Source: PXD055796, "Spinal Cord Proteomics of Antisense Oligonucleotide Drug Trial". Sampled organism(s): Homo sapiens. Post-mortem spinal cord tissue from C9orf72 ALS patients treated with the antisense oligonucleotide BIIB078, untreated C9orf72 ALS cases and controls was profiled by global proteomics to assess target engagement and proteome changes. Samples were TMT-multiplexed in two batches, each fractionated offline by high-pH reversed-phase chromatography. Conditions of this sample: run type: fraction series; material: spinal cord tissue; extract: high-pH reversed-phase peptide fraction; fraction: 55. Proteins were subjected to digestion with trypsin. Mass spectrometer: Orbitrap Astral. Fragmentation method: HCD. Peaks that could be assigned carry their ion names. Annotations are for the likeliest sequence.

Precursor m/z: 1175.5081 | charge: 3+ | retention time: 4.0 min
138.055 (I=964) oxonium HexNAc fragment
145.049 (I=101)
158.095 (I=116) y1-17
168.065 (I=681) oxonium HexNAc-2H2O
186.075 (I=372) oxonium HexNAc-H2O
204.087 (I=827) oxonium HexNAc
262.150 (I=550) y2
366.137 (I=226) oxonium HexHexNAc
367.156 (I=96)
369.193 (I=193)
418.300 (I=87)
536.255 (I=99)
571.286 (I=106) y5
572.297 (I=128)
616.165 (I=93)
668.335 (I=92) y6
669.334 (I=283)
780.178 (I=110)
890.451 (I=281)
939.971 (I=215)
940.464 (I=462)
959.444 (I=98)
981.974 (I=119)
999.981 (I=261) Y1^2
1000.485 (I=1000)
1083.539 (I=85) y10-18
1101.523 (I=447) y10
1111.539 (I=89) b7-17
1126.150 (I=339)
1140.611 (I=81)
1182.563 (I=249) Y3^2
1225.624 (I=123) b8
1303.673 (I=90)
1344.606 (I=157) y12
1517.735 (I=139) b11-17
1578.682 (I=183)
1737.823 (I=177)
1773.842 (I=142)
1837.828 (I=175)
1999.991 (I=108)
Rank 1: [+304.2071]-FENQTGFPPPDSR with an N-glycan of about 1728 Da, composition not settled, taking the precursor as the M+1 isotope peak 0.90